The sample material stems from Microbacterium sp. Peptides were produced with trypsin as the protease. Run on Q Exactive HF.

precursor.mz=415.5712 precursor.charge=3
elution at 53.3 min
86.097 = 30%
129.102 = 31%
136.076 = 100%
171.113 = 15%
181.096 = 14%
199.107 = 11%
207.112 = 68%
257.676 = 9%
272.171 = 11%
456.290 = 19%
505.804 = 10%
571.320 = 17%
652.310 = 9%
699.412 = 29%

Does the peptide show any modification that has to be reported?
Negative.

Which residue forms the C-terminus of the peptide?
Arginine (R).

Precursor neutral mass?
1243.692 Da, from (m/z − 1.00728) × 3.

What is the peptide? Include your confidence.
YAPTIKDLAPR
P(correct): 99%
Also possible: -

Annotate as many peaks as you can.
{"86.097": "immonium L/I", "136.076": "immonium Y", "171.113": "PT-CO internal", "181.096": "PT-H2O internal", "199.107": "PT internal", "207.112": "a2", "272.171": "y2", "456.290": "y4", "505.804": "y9 2+", "571.320": "y5", "699.412": "y6"}

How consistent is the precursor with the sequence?
With a calculated m/z of 415.5714, the error comes to -0.6 ppm.